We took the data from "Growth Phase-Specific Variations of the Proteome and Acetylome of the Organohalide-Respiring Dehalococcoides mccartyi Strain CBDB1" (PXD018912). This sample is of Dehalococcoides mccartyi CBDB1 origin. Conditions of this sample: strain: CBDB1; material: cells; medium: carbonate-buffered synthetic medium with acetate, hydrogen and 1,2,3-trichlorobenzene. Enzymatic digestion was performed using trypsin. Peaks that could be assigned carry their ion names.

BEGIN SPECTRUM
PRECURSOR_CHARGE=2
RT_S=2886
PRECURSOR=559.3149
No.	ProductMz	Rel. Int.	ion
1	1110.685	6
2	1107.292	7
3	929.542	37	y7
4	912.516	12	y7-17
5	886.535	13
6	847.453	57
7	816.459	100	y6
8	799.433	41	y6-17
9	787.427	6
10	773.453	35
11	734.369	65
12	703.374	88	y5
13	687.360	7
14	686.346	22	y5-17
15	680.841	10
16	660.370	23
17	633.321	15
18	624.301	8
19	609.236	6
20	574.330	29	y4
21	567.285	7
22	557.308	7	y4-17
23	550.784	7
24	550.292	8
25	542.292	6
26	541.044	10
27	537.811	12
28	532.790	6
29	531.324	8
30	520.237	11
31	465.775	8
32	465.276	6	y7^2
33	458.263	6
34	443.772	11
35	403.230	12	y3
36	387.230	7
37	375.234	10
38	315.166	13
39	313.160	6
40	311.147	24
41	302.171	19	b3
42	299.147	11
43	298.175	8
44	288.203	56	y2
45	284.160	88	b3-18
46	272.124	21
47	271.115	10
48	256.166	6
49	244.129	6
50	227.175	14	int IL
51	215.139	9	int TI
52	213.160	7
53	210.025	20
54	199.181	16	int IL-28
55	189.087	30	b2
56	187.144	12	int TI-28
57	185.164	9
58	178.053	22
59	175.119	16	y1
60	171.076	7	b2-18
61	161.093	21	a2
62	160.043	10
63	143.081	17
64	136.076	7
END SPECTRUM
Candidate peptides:
1. STILEK(+43.01)DIR: 90%
Mods: carbamylation on K6 | Mass error: +1.2 ppm | Source protein: Polyribonucleotide nucleotidyltransferase (pnp, Q3ZXV6) | Protein positions: 304-312 | Protein's organism: Dehalococcoides mccartyi | Precursor neutral mass: 1116.615 Da